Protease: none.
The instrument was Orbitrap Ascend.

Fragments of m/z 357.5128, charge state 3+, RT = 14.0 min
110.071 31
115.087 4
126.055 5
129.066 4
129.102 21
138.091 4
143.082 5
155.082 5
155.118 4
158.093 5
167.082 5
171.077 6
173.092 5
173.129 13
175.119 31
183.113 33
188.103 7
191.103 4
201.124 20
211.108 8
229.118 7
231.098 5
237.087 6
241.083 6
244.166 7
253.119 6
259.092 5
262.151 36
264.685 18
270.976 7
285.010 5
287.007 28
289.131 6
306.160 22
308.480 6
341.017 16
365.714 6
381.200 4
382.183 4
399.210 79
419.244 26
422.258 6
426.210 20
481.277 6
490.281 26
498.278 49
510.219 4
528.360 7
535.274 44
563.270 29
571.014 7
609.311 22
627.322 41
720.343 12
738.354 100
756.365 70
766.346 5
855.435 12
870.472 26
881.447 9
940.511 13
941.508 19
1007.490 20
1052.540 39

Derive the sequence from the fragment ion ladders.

Converting the precursor at m/z 357.5128 (3+) to neutral mass gives 1069.517 Da.

The y series is read from the C-terminus and starts from water plus a proton (19.018):
y1 175.119: +156.101 = R
y2 262.151: +87.032 = S
y3 399.210: +137.059 = H
y4 498.278: +99.068 = V
y5 627.322: +129.044 = E
y6 756.365: +129.043 = E
y7 855.435: +99.070 = V
Gap between the last y ion and the whole peptide (MH+): 215.09 = a gap consistent with N + T, or Q + S

Sequence with mass gaps: [215.09 Da]VEEVHSR.

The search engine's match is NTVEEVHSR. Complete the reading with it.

Gap 215.09 -> NT (215.091)
Calculated mass 1069.515 Da; observed 1069.517 Da.

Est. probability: 99%
Identified fragments:
110.071 → Imm-H
158.093 → y1-NH3
173.129 → int(TV-CO)
175.119 → y1
183.113 → int(TV-H2O)
188.103 → a2
191.103 → y3-H2O 2+
201.124 → int(TV)
211.108 → int(VE-H2O)
229.118 → int(VE)
231.098 → int(EE-CO)
241.083 → int(EE-H2O)
259.092 → int(EE)
262.151 → y2
381.200 → y3-H2O
382.183 → y3-NH3
399.210 → y3
498.278 → y4
609.311 → y5-H2O
627.322 → y5
738.354 → y6-H2O
756.365 → y6
855.435 → y7
Apparently also in the isolation window: EASRHAIMR/3 at m/z 357.52, with y2 306.160, y3 419.244, y4 490.281, y7 870.472, y8 941.508